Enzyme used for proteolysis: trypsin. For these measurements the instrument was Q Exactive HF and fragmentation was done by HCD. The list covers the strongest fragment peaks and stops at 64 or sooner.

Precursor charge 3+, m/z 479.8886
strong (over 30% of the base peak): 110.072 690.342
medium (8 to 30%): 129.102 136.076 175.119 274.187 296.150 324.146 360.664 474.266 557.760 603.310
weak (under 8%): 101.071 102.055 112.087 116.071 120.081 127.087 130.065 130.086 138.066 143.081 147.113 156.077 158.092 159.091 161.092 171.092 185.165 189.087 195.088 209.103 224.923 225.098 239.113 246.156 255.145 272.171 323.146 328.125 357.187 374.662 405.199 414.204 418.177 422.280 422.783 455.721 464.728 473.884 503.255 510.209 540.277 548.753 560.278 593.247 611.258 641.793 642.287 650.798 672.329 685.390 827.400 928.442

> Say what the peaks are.
- y_1 +R, 175.119
- y_2 +V, 274.187
- y_4 +AE, 474.266
- y_5 +E, 603.310
- y_6 +S, 690.342
- y_7 +H, 827.400
- y_7^2+, 414.204
- y_8 +T, 928.442
- y_8^2+, 464.728
- y_10^2+ +GE, 557.760
- y_11^2+ +W, 650.798
- b_2 +HW, 324.146
- b_4 +GE, 510.209
- b_5 +T, 611.258
- b_6^2+ +H, 374.662
- b_7^2+ +S, 418.177
- y_1-17, 158.092
- y_6-18, 672.329
- y_7-18^2+, 405.199
- y_8-18^2+, 455.721
- y_10-18^2+, 548.753
- y_11-18^2+, 641.793
- y_11-17^2+, 642.287
- b_5-18, 593.247
- a_2, 296.150
- prec-18^3+, 473.884
- internal-HS, 225.098
- internal-TH, 239.113
- imm. E, 102.055
- imm. H, 110.072
- imm. R-17, 112.087
- imm. W, 159.091

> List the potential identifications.
HWGETHSEAEVR (0.99)

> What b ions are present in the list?
b2, b4, b5, b6 and b7.

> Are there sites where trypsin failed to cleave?
No site was missed.